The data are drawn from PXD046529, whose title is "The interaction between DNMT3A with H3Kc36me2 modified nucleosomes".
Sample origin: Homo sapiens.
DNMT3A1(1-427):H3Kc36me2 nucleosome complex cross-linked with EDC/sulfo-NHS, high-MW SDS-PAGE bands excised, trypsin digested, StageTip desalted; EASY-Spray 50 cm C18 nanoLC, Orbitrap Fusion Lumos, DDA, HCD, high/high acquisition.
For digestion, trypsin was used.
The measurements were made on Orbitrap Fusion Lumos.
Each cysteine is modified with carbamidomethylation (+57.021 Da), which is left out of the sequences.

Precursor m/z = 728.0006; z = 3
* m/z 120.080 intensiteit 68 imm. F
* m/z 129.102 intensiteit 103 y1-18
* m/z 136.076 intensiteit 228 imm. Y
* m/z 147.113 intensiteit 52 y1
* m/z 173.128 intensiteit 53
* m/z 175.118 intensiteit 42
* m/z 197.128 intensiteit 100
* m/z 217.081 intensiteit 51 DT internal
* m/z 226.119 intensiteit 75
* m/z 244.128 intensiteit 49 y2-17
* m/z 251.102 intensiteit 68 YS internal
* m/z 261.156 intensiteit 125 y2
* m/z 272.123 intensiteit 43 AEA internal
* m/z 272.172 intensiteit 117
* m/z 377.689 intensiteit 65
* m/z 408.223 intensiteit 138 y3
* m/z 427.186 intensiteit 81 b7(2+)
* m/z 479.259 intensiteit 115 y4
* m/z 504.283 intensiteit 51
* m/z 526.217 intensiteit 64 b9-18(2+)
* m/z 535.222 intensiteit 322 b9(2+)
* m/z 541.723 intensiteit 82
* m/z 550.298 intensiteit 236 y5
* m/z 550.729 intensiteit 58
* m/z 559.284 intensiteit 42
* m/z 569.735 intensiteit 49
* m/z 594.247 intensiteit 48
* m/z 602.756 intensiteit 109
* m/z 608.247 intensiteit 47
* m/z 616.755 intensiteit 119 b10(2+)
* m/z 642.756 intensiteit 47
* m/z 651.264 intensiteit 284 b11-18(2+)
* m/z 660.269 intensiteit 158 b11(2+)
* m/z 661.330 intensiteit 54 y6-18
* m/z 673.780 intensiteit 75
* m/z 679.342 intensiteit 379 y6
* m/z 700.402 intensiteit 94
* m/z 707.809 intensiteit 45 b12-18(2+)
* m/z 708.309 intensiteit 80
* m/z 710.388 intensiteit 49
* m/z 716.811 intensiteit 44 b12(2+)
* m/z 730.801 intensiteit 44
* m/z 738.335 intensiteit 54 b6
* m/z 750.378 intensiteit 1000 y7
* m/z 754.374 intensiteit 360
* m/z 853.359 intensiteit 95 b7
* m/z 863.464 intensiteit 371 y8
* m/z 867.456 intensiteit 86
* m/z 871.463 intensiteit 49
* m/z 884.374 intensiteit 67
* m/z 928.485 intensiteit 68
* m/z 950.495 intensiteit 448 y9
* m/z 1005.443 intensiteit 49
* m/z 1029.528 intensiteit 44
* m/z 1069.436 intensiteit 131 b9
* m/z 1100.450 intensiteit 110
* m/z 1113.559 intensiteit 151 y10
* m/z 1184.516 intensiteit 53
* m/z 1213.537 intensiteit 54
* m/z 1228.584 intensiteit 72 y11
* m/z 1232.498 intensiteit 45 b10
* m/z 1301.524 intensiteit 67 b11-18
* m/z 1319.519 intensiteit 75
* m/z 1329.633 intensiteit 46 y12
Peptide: NK[+42.0106]HMNADTDYSIAEAAFNK
How sure: 0.50
Other candidates: [+42.0106]-NKHMNADTDYSIAEAAFNK (confidence 0.15)
Precursor neutral mass: 2180.980 Da